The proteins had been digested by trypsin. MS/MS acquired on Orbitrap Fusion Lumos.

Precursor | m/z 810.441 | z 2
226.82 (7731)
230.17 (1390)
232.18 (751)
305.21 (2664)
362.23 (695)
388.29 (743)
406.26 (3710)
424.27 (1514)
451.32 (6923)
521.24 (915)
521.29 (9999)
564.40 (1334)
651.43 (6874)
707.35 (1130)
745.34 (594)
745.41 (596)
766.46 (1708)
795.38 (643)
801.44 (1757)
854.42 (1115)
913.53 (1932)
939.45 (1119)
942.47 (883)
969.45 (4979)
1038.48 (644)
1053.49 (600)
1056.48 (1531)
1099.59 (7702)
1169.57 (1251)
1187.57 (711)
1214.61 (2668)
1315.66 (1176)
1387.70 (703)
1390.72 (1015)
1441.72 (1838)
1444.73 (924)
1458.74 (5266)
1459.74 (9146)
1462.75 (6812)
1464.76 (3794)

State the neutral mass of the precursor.
The neutral mass is 1618.867 Da, from (m/z − 1.00728) × 2.

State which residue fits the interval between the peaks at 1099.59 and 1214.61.
The distance between the peaks is 115.02, which fits the residue mass of asparagine (N) with deamidation, 115.03.

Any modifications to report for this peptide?
Yes - a TMTpro tag on the N-terminus, deamidation on N2 and a TMTpro tag on K9.

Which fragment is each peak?
| m/z | ion |
|---|---|
| 451.32 | y1 |
| 564.40 | y2 |
| 651.43 | y3 |
| 766.46 | y4 |
| 913.53 | y5 |
| 1099.59 | y7 |
| 1214.61 | y8 |
| 406.26 | b1 |
| 521.29 | b2 |
| 707.35 | b4 |
| 854.42 | b5 |
| 969.45 | b6 |
| 1056.48 | b7 |
| 1169.57 | b8 |
| 1038.48 | b7-H2O |
| 801.44 | precursor-H2O 2+ |
| 305.21 | whole tag |

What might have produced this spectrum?
(+304.21)-TN(+0.98)GEFDSLK(+304.21) - almost certain